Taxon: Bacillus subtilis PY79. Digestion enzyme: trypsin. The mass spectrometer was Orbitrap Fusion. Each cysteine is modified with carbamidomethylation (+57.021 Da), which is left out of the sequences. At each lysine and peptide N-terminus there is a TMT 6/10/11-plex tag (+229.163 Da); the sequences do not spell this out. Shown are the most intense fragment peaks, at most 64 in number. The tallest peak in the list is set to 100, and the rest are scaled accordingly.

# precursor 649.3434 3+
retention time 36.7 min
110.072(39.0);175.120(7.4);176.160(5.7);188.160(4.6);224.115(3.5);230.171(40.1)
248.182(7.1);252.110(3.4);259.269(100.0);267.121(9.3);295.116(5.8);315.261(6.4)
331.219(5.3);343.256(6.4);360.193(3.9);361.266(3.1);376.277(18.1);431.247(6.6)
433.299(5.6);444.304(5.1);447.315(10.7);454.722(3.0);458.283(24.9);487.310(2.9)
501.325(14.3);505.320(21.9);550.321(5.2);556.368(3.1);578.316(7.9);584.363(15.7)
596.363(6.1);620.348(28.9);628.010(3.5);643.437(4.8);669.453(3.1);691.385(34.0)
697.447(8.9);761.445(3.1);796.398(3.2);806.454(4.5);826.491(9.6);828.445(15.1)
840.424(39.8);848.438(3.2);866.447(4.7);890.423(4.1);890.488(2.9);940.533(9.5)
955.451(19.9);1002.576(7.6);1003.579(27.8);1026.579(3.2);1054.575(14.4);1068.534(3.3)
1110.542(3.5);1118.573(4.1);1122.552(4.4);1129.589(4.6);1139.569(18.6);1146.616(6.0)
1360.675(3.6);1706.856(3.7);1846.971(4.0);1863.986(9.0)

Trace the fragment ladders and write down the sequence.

At charge 3+, a precursor m/z of 649.3434 gives a neutral mass of 1945.008 Da.

From a start of water plus a proton (19.018), the y ions read from the C-terminal end:
y1 376.277: +357.259 = K(+229.16)
y2 505.320: +129.043 = E
y3 620.348: +115.028 = D
y4 691.385: +71.037 = A
y5 828.445: +137.060 = H
From the final y ion to the whole peptide (MH+): 1117.57 = a gap (residues unknown)

Beginning at a proton (1.007), read the b ions from the N-terminus:
b1 331.219: +330.212 = T with the terminal +229.16
b2 444.304: +113.085 = L/I
b3 501.325: +57.021 = G
b5 761.445: +260.120 = perhaps L/I + M(+15.99), or P + Y (order unknown)
b6 890.488: +129.043 = E
b8 1118.573: +228.085 = perhaps M + P, or N + N (order unknown)

Sequence with mass gaps: TLG[260.120 Da]E[228.085 Da]HADEK. Leu and Ile weigh the same, so both are written L.

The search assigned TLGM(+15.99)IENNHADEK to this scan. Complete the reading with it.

260.120 Da is M(+15.99)I, whose residues add up to 260.119.
228.085 Da is NN, whose residues add up to 228.086.
Calculated mass 1944.998 Da; observed 1945.008 Da.

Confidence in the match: 90%
Interpreted peaks:
* 110.072 = imm. H
* 230.171 = whole tag
* 331.219 = b1
* 376.277 = y1
* 444.304 = b2
* 487.310 = y2-H2O
* 501.325 = b3
* 505.320 = y2
* 584.363 = b4-CH4SO
* 620.348 = y3
* 628.010 = precursor-CH4SO^3+
* 691.385 = y4
* 697.447 = b5-CH4SO
* 761.445 = b5
* 826.491 = b6-CH4SO
* 828.445 = y5
* 890.488 = b6
* 940.533 = b7-CH4SO
* 1054.575 = b8-CH4SO
* 1118.573 = b8